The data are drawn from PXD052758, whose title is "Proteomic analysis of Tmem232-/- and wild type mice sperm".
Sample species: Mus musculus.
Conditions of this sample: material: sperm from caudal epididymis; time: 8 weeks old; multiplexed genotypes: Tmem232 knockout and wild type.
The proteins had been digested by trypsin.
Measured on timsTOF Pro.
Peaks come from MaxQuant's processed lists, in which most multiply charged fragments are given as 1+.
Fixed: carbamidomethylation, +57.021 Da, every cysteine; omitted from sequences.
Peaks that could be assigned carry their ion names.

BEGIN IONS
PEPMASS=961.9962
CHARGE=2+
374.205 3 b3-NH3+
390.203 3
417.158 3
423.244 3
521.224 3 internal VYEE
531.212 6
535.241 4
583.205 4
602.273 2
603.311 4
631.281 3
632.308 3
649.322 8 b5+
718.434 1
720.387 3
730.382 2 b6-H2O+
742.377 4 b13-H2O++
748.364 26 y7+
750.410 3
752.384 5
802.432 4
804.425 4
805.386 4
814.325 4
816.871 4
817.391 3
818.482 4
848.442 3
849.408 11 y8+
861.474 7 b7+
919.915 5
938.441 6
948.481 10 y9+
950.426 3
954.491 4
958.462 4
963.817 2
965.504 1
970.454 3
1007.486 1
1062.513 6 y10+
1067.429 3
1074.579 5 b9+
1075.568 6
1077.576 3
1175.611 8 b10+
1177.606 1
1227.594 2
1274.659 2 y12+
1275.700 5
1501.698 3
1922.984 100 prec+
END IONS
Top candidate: KVYEEVLNVTPNDGFAK
P(correct): 0.90
PTMs: none
Calculated mass: 1921.9785 Da
Precursor mass error: -0.4 ppm
Protein: Aspartyl/asparaginyl beta-hydroxylase (Asph, Q8BSY0)
Measured neutral mass: 1921.978 Da
Order not shown by the fragments: K1-E5, V6-L7, P11-K17